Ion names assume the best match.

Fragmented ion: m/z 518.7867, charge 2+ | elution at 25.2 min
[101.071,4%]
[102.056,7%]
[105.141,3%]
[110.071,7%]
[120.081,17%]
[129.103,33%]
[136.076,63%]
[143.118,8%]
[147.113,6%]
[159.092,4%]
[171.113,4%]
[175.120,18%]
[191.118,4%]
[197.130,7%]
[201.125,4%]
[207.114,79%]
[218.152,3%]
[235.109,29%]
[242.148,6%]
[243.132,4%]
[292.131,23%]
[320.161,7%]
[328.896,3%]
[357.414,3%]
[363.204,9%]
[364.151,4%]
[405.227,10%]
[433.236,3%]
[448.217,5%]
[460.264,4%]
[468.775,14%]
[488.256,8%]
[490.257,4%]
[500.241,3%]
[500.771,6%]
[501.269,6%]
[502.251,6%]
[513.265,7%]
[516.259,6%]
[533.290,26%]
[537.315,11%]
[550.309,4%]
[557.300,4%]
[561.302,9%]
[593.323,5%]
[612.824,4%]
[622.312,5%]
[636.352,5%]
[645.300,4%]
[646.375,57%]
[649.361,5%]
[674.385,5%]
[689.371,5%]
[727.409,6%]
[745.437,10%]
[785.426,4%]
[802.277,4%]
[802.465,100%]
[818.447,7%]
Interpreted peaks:
ion	m/z
y1	175.12
y3	405.23
y4	533.29
y5	646.38
y6	745.44
y7	802.47
b2	235.11
b3	292.13
y4-NH3	516.26
a2	207.11
int. YGV	320.16
Imm-Q	101.07
Imm-Y	136.08
Proposed peptide: AYGVLQVMR - confident
Formula: C46H77N13O12S
Theoretical neutral mass: 1035.5535 Da
Explained intensity: 60%
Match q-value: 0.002
Species: Acididesulfobacillus acetoxydans
Order not shown by the fragments: A1-Y2, V7-M8

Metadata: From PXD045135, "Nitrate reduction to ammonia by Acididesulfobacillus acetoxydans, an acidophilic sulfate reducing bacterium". Sample source (organism): Acididesulfobacillus acetoxydans. The sample: strain: DSM 29876; material: cells; medium: anoxic basal medium with glycerol and yeast extract; time: mid-exponential phase; treatment: nitrate as electron acceptor (20 mM nitrate). The peptides result from digestion with trypsin. Measured on Orbitrap Exploris 480 (HCD).